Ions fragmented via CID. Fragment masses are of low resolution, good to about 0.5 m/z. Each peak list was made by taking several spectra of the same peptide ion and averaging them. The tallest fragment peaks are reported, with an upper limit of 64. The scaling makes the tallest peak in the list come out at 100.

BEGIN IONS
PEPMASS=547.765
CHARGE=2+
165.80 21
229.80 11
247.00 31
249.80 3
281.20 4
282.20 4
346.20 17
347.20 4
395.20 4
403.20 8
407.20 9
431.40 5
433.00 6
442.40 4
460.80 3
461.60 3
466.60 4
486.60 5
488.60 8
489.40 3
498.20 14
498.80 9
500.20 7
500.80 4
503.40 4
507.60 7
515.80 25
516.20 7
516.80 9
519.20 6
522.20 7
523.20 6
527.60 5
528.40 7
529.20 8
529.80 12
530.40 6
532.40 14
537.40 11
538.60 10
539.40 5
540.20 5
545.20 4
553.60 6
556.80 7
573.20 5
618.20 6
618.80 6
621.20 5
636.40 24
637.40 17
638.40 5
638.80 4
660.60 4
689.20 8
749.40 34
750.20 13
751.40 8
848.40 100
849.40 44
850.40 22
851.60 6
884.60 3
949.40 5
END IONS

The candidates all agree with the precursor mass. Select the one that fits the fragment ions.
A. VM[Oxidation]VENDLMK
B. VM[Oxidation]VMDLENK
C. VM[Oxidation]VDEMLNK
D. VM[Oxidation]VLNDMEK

The answer is D. Totals of matched b and y ions: 5 for A, 7 for B, 6 for C and 9 for D.

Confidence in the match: 99%
Assigned peaks: b2 = 247.00, b3 = 346.20, y3 = 407.20, y8(2+) = 498.20, y4 = 522.20, y5-H2O = 618.20, y5 = 636.40, y6 = 749.40, y7 = 848.40, y7 iso1 = 849.40